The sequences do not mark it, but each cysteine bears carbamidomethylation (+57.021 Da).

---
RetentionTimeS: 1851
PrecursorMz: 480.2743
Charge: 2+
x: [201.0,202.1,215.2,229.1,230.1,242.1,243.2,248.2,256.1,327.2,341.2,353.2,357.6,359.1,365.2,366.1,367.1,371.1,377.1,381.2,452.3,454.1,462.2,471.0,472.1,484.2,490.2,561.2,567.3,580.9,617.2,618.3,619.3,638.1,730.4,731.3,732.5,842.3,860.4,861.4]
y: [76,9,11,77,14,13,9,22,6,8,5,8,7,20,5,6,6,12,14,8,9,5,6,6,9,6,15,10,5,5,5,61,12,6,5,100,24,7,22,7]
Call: VELGAIETK
Match confidence: 99%
Formula: C42H74N10O15
Precursor error: +0.6 ppm
Share of listed intensity explained: 75%
Backbone bonds with an ion: 7 of 8
Measured neutral mass: 958.534 Da
Ion assignments: [(201.0, "a2"), (229.1, "b2"), (248.2, "y2"), (359.1, "y3-H2O"), (366.1, "y7++"), (371.1, "a4"), (377.1, "y3"), (381.2, "b4-H2O"), (490.2, "y4"), (561.2, "y5"), (618.3, "y6"), (619.3, "y6 M+1"), (731.3, "y7"), (732.5, "y7 M+1"), (842.3, "y8-H2O"), (860.4, "y8"), (861.4, "y8 M+1")]

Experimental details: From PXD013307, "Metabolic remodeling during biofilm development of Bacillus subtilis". Organism(s): Bacillus subtilis subsp. subtilis NCIB 3610 = ATCC 6051 = DSM 10. Sample conditions: strain: NCIB 3610; material: pellicle biofilm cells; time: 32 h. Enzyme used for proteolysis: trypsin. MS2 fragmentation method: HCD. Low-resolution MS/MS; allow 0.5 m/z on fragment masses.